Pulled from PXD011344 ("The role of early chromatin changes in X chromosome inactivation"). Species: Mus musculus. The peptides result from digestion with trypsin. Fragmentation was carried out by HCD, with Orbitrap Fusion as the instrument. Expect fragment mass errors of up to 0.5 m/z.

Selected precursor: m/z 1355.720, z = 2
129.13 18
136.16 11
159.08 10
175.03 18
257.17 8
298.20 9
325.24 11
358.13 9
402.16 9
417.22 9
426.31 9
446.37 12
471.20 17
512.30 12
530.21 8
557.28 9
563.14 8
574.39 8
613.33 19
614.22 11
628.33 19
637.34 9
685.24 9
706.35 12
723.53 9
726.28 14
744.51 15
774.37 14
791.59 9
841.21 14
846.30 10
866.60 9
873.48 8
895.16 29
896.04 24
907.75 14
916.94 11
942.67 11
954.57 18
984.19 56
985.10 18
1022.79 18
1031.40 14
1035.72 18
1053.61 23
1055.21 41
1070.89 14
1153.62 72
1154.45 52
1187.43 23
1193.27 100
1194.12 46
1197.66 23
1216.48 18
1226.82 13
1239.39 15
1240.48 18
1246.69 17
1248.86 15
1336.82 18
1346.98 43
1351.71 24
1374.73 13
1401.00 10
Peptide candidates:
* ITQQGTDPLVLAVQSKEQAEQWLK [secure, 99%]
Modifications: none
Elemental formula: C120H196N32O39
Calculated mass: 2709.4337 Da
Intensity explained: 30%
Taxon: Mus musculus
Measured neutral mass: 2709.425 Da
Order not shown by the fragments: I1-T2, G5-D7, P8-L9, L11-V13, S15-K16, E17-Q18, A19-E20, W22-K24
Annotated peaks:
129.13 18 y1-H2O
136.16 11 none
159.08 10 Imm-W
175.03 18 none
257.17 8 none
298.20 9 none
325.24 11 b3-H2O
358.13 9 none
402.16 9 none
417.22 9 none
426.31 9 none
446.37 12 y3
471.20 17 b4
512.30 12 none
530.21 8 none
557.28 9 y4-NH3
563.14 8 none
574.39 8 y4
613.33 19 none
614.22 11 none
628.33 19 none
637.34 9 none
685.24 9 none
706.35 12 none
723.53 9 none
726.28 14 b7-H2O
744.51 15 b7
774.37 14 y6
791.59 9 none
841.21 14 none
846.30 10 none
866.60 9 none
873.48 8 none
895.16 29 none
896.04 24 none
907.75 14 none
916.94 11 none
942.67 11 none
954.57 18 b9
984.19 56 y17^2
985.10 18 none
1022.79 18 none
1031.40 14 y8
1035.72 18 b10-H2O
1053.61 23 b10
1055.21 41 none
1070.89 14 none
1153.62 72 none
1154.45 52 none
1187.43 23 none
1193.27 100 none
1194.12 46 none
1197.66 23 none
1216.48 18 none
1226.82 13 none
1239.39 15 none
1240.48 18 none
1246.69 17 y10
1248.86 15 y22^2
1336.82 18 b13
1346.98 43 precursor-H2O^2
1351.71 24 none
1374.73 13 y11
1401.00 10 none